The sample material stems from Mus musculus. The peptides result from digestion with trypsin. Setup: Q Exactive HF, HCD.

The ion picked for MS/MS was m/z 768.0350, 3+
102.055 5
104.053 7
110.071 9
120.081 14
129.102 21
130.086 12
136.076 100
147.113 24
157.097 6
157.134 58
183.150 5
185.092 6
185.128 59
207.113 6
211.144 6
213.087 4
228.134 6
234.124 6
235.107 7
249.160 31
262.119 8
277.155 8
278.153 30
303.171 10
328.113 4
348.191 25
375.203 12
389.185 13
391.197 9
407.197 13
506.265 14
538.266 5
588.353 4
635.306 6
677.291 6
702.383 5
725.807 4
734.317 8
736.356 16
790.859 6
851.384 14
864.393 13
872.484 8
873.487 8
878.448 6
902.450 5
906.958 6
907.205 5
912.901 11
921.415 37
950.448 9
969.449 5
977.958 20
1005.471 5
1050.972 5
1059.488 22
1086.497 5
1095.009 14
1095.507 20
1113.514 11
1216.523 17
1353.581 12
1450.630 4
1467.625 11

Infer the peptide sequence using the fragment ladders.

Precursor at m/z 768.0350 and 3+, hence neutral mass 2301.083 Da.

y-ion series, C-terminus onward, starting at 19.018 (water plus a proton):
y1 147.113: +128.095 = K
y2 278.153: +131.040 = M
y3 407.197: +129.044 = E
y4 506.265: +99.068 = V
y5 635.306: +129.041 = E
y6 736.356: +101.050 = T
y7 851.384: +115.028 = D
y8 950.448: +99.064 = V
y9 1113.514: +163.066 = Y
y10 1216.523: +103.009 = C
y11 1353.581: +137.058 = H
y12 1467.625: +114.044 = N
The whole peptide (MH+) lies 834.47 above the last y ion, matching residues not identified by this step

In the b series, reading runs from the N-terminus and begins at a proton (1.007):
b2 185.128: +184.121 = perhaps A + L/I (order unknown)
b3 348.191: +163.063 = Y

Between the cleavages of b 348.191 and y 1467.625, by the precursor mass: 487.28 = residues not identified by this step

The steps fix (184.121 Da)Y(487.28 Da)NHCYVDTEVEMK, where a mass stands for residues that they leave open.

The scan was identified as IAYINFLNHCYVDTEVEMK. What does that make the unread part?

184.121 Da is IA, whose residues add up to 184.121.
487.28 Da is INFL, whose residues add up to 487.279.
Total: 2301.081 Da calculated, 2301.083 Da from the precursor.

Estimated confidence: 99%
Assigned peaks: 136.076: Imm-Y; 185.128: b2; 157.134: a2; 921.415: y15²⁺; 249.160: internal YI-CO; 278.153: y2; 348.191: b3; 147.113: y1; 1059.488: y17²⁺; 129.102: y1-H2O; 1095.507: y9-H2O; 977.958: y16²⁺; 1216.523: y10; 736.356: y6; 120.081: Imm-F; 1095.009: y18²⁺; 851.384: y7; 506.265: y4; 389.185: y3-H2O; 864.393: y14²⁺; 407.197: y3; 130.086: y1-NH3; 375.203: internal INF; 1353.581: y11; 1113.514: y9; 912.901: y15-NH3²⁺; 1467.625: y12; 950.448: y8; 391.197: internal YIN; 110.071: Imm-H; 734.317: y12²⁺; 262.119: internal NF; 277.155: internal YI; 235.107: internal AY; 104.053: Imm-M; 790.859: y13²⁺; 234.124: internal NF-CO; 207.113: internal AY-CO; 677.291: y11²⁺; 228.134: internal IN; 635.306: y5; 969.449: y16-NH3²⁺; 1050.972: y17-NH3²⁺; 102.055: Imm-E; 1086.497: y18-NH3²⁺; 538.266: internal YINF; 725.807: y12-NH3²⁺